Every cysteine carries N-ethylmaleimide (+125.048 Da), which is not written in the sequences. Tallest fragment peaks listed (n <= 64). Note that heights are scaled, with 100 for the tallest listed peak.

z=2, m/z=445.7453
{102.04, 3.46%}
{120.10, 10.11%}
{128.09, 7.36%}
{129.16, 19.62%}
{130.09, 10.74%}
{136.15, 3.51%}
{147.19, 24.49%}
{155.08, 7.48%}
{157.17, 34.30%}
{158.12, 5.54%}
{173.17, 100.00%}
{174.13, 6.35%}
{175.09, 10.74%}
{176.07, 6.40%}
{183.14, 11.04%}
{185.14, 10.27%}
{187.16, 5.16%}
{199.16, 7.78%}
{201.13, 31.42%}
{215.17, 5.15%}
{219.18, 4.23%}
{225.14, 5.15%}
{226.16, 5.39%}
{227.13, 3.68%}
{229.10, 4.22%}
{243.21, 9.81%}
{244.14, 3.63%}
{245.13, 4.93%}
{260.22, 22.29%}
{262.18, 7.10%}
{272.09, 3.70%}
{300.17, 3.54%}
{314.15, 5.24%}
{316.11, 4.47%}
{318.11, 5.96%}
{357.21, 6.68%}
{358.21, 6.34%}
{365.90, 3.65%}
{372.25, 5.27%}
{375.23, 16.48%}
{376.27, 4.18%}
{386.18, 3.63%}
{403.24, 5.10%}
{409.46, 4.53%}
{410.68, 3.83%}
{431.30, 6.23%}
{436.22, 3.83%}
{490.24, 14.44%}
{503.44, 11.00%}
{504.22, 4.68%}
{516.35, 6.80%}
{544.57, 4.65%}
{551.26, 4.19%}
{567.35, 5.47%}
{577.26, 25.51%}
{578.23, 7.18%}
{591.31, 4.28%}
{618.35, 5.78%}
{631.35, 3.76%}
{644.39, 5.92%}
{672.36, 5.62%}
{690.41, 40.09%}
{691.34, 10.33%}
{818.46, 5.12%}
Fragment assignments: a2 = 173.17, y6 = 690.41, b2 = 201.13, y1 = 147.19, y2 = 260.22, y1-H2O = 129.16, y3 = 375.23, b2-H2O = 183.14, y6 M+1 = 691.34, y2-NH3 = 243.21, b5 = 516.35, y3-H2O = 357.21, y6-H2O = 672.36, b4 = 403.24, y3 M+1 = 376.27, b6 = 631.35
Candidates, best first:
1. [+42.0106]-ASTTLDIK, 85%
Mods: acetylation on the N-terminus
Precursor error: +0.4 ppm
Explained intensity: 49%
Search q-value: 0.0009
Protein match: Microtubule-associated protein 1B (MAP1B, P46821)
Location: 1233-1240
Protein's organism: Homo sapiens
Precursor neutral mass: 889.476 Da
Stretches of unproven order: A1-S2

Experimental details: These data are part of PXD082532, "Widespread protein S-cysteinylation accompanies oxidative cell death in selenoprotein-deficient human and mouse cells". Species listed for the study: Homo sapiens and Mus musculus. For digestion, trypsin was used. The peptide ions were fragmented by HCD; the mass spectrometer was Orbitrap Fusion Lumos. Low-resolution MS/MS; allow 0.5 m/z on fragment masses.